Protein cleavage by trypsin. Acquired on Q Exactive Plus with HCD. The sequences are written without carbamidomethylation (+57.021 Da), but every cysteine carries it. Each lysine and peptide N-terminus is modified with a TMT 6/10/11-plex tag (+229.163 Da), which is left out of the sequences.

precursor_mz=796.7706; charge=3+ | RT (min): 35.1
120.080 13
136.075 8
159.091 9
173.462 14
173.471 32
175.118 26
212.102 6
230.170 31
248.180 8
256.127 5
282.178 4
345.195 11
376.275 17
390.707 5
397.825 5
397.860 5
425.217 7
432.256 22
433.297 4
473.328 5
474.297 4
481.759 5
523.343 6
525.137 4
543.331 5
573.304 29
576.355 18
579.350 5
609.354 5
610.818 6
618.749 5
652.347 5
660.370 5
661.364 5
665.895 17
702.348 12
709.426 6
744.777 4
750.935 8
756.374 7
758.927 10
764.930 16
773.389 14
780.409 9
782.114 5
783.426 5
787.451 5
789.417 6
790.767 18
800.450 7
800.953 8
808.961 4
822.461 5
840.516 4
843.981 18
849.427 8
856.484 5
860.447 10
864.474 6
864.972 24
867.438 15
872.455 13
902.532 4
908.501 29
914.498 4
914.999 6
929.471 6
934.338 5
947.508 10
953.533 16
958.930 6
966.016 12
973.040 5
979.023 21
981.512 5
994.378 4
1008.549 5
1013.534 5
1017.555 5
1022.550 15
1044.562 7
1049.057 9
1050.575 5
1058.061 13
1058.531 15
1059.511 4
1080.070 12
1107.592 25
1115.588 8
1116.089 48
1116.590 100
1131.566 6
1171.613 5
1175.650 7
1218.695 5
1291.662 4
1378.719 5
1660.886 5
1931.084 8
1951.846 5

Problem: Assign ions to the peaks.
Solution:
175.12 y1 +R
432.26 y4 +SAV
660.37 y6 +VE
789.42 y7 +E
860.45 y8 +A
609.35 y9^2 +K
665.90 y10^2 +L
758.93 y12^2 +GE
843.98 y14^2 +AV
908.50 y15^2 +E
966.02 y16^2 +D
345.20 b1 +D
573.30 b3 +LD
702.35 b4 +E
773.39 b5 +A
872.46 b6 +V
929.47 b7 +G
1058.53 b8 +E
1171.61 b9 +L
764.93 b10^2 +K
800.45 b11^2 +A
864.97 b12^2 +E
914.50 b13^2 +V
979.02 b14^2 +E
1022.55 b15^2 +S
1058.06 b16^2 +A
1107.59 b17^2 +V
1013.53 b15-H2O^2
1049.06 b16-H2O^2
790.77 precursor-H2O^3
230.17 whole tag
800.95 b11^2 isotope
915.00 b13^2 isotope

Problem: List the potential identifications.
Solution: DLDEAVGELKAEVESAVR
Match probability: 99%

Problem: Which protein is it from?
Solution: Uncharacterized protein (CTHT_0023960, G0S537, Chaetomium thermophilum), residues 538 to 555.

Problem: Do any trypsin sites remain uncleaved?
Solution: Uncut after K10; total 1.

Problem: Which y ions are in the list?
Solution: y1, y4, y6, y7, y8, y9, y10, y12, y14, y15 and y16.